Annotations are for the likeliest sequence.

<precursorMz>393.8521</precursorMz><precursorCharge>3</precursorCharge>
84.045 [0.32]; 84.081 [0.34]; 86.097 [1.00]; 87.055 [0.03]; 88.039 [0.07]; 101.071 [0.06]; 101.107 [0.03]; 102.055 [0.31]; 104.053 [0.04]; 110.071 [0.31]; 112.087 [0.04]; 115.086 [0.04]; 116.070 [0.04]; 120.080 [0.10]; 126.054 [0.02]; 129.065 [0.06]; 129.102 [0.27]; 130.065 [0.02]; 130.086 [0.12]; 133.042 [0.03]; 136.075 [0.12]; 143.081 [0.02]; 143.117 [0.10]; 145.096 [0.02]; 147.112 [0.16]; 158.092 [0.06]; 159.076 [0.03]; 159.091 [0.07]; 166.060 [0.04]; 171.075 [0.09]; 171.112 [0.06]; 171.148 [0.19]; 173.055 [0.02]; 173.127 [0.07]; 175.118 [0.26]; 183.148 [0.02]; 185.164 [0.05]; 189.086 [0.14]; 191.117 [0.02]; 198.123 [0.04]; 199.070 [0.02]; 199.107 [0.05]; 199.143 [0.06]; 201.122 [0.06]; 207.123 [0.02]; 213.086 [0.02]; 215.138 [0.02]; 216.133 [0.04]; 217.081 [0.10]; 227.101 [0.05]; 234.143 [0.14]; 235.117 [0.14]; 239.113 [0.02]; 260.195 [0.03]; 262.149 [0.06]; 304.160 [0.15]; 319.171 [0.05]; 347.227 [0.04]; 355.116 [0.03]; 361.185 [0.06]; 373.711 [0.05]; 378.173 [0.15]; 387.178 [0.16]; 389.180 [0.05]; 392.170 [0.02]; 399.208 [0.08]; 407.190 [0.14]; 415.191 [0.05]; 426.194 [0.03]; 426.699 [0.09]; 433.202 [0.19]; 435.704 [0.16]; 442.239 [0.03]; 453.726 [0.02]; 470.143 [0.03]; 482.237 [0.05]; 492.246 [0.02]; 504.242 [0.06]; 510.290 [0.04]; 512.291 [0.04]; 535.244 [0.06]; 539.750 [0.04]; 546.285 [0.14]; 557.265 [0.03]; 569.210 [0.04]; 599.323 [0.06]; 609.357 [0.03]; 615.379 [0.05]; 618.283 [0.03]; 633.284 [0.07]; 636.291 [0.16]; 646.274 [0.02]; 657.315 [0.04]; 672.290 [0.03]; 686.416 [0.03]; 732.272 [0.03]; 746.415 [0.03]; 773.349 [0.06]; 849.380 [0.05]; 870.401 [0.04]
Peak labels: y1 +K (147.112), y2 +S (234.143), y3 +L (347.227), y4 +Y (510.290), y5 +V (609.357), y6 +H (746.415), y6^2 (373.711), y7^2 +C[Carbamidomethyl] (453.726), y8^2 +G (482.237), y9^2 +D (539.750), b2 +TD (217.081), y1-18 (129.102), y1-17 (130.086), y2-18 (216.133), b2-18 (199.070), a2 (189.086), int GC[Carbamidomethyl]H (355.116), int DGC[Carbamidomethyl]H (470.143), K-17 immonium (84.081), L/I immonium (86.097), D immonium (88.039), K immonium (101.107), H immonium (110.071), C(cam) immonium (133.042), Y immonium (136.075)
Top candidate: TDGC[Carbamidomethyl]HVYLSK (confidence 0.99)
Elemental formula: C50H78N14O17S
Mass error: -3.8 ppm
Share of listed intensity explained: 38%
Backbone bonds with an ion: 9 of 9
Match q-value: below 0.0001
Organism: Sparus aurata
Observed mass: 1178.534 Da

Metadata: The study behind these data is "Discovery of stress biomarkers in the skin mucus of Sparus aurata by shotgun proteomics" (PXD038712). In terms of species, the sample is from Sparus aurata. The enzyme used for digestion was trypsin. Measurements were performed with Q Exactive as the instrument.